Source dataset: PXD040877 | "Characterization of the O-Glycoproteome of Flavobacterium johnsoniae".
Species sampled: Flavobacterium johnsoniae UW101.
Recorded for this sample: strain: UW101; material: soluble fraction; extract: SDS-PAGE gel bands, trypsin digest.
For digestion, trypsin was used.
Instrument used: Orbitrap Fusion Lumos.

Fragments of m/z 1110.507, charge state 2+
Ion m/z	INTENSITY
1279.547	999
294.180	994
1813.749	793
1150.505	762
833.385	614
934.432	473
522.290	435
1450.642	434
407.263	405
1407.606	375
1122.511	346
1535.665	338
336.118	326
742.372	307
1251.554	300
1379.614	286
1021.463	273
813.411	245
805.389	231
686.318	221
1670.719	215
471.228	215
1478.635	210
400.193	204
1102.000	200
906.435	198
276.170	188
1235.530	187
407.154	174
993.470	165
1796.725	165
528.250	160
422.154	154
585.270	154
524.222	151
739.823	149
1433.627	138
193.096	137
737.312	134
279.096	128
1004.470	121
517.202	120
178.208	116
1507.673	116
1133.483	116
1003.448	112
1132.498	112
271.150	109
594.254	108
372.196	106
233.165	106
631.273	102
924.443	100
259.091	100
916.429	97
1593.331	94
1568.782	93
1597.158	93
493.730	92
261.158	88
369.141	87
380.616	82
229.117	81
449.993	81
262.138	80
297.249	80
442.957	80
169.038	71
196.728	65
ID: RNEAGGTFTSEEQAGYDLFK, 0.99
Elemental formula: C96H142N26O35; Calculated monoisotopic mass: 2219.0131 Da; Cleavages seen: 17 of 19; Observed mass: 2218.999 Da; Residues the ladder does not order: R1-N2, F19-K20
Peak labels: [(229.117, "internal DL"), (233.165, "internal LF-CO"), (259.091, "internal EE"), (261.158, "internal LF"), (271.150, "b2+"), (276.170, "y2-H2O+"), (279.096, "internal YD"), (294.180, "y2+"), (336.118, "internal GYD"), (372.196, "a3+"), (400.193, "b3+"), (407.154, "internal AGYD"), (407.263, "y3+"), (471.228, "b4+"), (522.290, "y4+"), (528.250, "b5+"), (585.270, "b6+"), (631.273, "b12-H2O++"), (686.318, "b7+"), (739.823, "b14++"), (742.372, "y6+"), (805.389, "a8+"), (813.411, "y7+"), (833.385, "b8+"), (906.435, "a9+"), (916.429, "b9-H2O+"), (924.443, "y8-NH3+"), (934.432, "b9+"), (993.470, "a10+"), (1003.448, "b10-H2O+"), (1021.463, "b10+"), (1102.000, "prec-NH3++"), (1122.511, "a11+"), (1132.498, "b11-H2O+"), (1133.483, "b11-NH3+"), (1150.505, "b11+"), (1251.554, "a12+"), (1279.547, "b12+"), (1379.614, "a13+"), (1407.606, "b13+"), (1450.642, "a14+"), (1478.635, "b14+"), (1507.673, "a15+"), (1535.665, "b15+"), (1796.725, "b17-NH3+"), (1813.749, "b17+")]